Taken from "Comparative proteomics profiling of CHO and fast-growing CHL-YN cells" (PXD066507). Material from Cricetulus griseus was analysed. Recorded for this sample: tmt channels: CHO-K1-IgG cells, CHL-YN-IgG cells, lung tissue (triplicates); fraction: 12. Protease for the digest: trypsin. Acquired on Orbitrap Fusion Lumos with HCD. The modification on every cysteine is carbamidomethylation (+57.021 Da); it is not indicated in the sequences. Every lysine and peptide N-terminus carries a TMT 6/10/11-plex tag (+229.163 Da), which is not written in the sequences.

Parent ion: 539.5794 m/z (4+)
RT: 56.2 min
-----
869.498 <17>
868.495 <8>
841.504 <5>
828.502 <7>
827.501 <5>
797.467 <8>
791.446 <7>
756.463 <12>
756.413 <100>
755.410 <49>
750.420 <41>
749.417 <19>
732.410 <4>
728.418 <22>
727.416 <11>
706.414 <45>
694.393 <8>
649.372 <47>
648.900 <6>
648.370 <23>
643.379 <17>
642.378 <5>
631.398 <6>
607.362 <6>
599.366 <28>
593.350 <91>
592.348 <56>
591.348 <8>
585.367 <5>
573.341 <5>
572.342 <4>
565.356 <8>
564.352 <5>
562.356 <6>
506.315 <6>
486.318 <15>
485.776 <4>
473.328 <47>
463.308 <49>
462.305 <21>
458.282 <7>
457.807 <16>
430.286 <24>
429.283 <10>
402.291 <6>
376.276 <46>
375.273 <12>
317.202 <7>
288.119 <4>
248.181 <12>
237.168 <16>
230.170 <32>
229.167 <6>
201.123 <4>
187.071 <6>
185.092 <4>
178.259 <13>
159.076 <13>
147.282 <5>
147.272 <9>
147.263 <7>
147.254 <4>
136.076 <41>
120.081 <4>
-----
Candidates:
1. LDVKGPEVDISAPK: secure, 99%
Monoisotopic mass: 2154.2869 Da
Precursor error: +0.8 ppm
Share of listed intensity explained: 26%
Bonds covered: 9 of 13
Neutral mass: 2154.288 Da
Order not shown by the fragments: L1-D2, V3-K4, P6-E7, S11-A12
Fragment ions: 473.328 y2, 376.276 y1, 706.414 b9(2+), 230.170 whole tag, 599.366 b7(2+), 430.286 a2, 237.168 y2(2+), 457.807 b4(2+), 486.318 b5(2+), 797.467 b11-18(2+), 458.282 b2, 631.398 y4, 648.900 b8(2+), 841.504 y6-18
Likely also present: SIYYITGESK (3+, m/z 540.31): 463.308 y2, 592.348 y3, 593.350 b3, 649.372 y4, 750.420 y5, 756.413 b4, 869.498 b5